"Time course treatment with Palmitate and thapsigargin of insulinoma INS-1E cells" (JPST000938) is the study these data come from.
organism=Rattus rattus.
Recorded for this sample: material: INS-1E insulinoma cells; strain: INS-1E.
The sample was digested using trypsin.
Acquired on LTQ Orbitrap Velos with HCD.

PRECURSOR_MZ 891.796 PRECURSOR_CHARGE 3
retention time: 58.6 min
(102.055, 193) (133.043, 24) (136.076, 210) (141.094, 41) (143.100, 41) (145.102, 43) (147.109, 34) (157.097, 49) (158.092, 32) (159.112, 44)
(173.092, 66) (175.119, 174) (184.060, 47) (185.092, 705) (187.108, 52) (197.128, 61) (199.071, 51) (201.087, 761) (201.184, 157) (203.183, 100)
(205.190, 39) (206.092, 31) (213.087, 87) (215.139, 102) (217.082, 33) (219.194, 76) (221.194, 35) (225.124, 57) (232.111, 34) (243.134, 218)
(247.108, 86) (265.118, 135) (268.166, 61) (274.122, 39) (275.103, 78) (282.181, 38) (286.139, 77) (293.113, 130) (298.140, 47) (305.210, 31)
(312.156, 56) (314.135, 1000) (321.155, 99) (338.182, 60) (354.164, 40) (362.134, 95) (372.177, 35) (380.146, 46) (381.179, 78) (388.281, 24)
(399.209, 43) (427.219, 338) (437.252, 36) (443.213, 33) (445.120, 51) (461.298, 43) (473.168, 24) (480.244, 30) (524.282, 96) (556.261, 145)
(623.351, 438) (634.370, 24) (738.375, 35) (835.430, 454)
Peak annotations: 175.119 y1, 338.182 y2, 437.252 y3, 524.282 y4, 623.351 y5, 738.375 y6, 835.430 y7, 634.370 y8^2, 185.092 b2, 314.135 b3, 427.219 b4, 556.261 b5, 158.092 y1-NH3, 321.155 y2-NH3, 157.097 a2, 286.139 a3, 159.112 internal SV-CO, 173.092 internal AE-CO, 187.108 internal SV, 199.071 internal ES-H2O, 201.087 internal AE, 213.087 internal PD, 215.139 internal EL-CO, 217.082 internal ES, 225.124 internal EL-H2O, 243.134 internal EL, 265.118 internal EY-CO, 274.122 internal LC[Carbamidomethyl], 275.103 internal EY-H2O, 293.113 internal EY, 312.156 internal PDV, 354.164 internal ELE-H2O, 362.134 internal YES-H2O, 372.177 internal ELE, 380.146 internal YES, 443.213 internal AELE, 102.055 imm(E), 133.043 imm(C(cam)), 136.076 imm(Y), 305.210 whole tag
Candidate: [Acetyl]-AAELEYESVLC[Carbamidomethyl]VK[iTRAQ8plex]PDVSVYR (0.99)
PTMs: acetylation on the N-terminus, carbamidomethylation on C11 and an iTRAQ 8-plex tag on K13 | Chemical formula: C112[13C]7H189N28[15N]O38S | Share of listed intensity explained: 83% | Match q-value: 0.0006 | Protein match: Adaptin ear-binding coat-associated protein 1 (Necap1, P69682) | Residues: 2-21 | Precursor neutral mass: 2672.366 Da | Order taken from the database: A1-A2, Y6-V12